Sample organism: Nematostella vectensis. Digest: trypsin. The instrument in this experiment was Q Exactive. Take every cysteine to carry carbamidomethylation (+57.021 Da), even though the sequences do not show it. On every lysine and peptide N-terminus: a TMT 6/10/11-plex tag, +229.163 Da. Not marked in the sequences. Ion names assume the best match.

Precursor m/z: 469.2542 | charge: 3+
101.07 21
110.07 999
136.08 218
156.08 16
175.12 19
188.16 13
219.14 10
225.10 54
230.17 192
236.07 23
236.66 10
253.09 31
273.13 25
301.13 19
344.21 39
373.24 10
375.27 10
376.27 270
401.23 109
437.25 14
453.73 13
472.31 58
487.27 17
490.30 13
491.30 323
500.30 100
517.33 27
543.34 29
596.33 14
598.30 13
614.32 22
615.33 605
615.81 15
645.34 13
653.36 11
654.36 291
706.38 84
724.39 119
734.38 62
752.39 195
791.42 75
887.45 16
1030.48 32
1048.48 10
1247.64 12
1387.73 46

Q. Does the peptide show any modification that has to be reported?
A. No, nothing to report.

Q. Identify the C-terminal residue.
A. The residue is lysine (K).

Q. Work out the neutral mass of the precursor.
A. Taking the proton mass 1.00728 off the m/z and then multiplying by 3 gives 1404.741 Da.

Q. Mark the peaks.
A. 110.07 [immonium H]; 136.08 [immonium Y]; 225.10 [internal DH-CO]; 230.17 [whole tag]; 253.09 [internal DH]; 273.13 [internal HY-CO]; 301.13 [internal HY]; 344.21 [b1+]; 373.24 [a2+]; 376.27 [y1+]; 401.23 [b2+]; 453.73 [y5++]; 472.31 [a3+]; 491.30 [y2+]; 500.30 [b3+]; 598.30 [b4-NH3+]; 615.33 [b4+]; 654.36 [y3+]; 724.39 [a5+]; 734.38 [b5-H2O+]; 752.39 [b5+]; 791.42 [y4+]; 1030.48 [b7+]

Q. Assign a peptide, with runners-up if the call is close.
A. NGVDHYDK 99%

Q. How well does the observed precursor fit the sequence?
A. Theoretical m/z 469.2541; mass error +0.3 ppm.

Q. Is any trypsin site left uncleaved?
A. No missed cleavages.

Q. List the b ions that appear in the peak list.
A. b1, b2, b3, b4, b5 and b7.